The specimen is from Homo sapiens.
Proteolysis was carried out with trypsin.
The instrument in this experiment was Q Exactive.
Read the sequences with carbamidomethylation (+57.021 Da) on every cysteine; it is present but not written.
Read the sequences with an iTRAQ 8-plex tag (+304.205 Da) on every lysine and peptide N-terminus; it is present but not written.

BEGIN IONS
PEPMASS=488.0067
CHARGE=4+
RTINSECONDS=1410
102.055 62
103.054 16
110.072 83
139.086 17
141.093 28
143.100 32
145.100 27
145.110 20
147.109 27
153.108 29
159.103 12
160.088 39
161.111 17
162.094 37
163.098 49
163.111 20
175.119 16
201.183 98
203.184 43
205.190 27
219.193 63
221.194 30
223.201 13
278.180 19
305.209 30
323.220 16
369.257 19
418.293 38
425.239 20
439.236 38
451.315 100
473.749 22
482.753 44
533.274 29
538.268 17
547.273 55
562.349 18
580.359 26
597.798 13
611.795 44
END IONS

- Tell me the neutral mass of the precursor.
  It is 1947.998 Da, since (m/z − 1.00728) × 4 gives that value.

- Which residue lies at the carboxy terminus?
  K (lysine).

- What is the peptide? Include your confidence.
  RGETESEEFEK 99%

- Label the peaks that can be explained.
  102.055 → Imm-E
305.209 → intact tag
439.236 → b5²⁺
451.315 → y1
473.749 → b6-H2O²⁺
482.753 → b6²⁺
538.268 → b7-H2O²⁺
547.273 → b7²⁺
562.349 → y2-H2O
580.359 → y2
611.795 → b8²⁺

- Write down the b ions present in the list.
  b5, b6, b7 and b8.